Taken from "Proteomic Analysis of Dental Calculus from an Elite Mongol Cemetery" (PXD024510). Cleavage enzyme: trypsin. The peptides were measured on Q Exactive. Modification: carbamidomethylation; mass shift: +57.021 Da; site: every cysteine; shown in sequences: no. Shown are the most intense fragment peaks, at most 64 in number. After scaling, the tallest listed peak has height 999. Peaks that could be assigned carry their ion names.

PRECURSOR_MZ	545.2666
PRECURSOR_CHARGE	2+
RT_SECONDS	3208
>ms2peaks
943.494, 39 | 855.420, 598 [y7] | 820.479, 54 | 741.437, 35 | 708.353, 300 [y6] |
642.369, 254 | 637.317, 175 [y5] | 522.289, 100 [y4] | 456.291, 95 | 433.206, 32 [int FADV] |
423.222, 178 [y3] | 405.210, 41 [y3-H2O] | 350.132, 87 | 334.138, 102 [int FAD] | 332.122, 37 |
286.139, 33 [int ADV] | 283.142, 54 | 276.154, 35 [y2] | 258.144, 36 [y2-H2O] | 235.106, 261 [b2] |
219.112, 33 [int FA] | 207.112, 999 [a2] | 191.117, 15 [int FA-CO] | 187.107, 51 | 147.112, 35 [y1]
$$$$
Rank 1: AYFADVFEK, confident
Modifications: none
Calculated monoisotopic mass: 1088.5179 Da
Cleavages seen: 7 of 8
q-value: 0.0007
Neutral mass: 1088.519 Da
Likely also present: FSDVWLAPR, 2+, precursor 545.79. Ions: 350.132 (b3) | 456.291 (y4) | 642.369 (y5) | 741.437 (y6) | 943.494 (y8)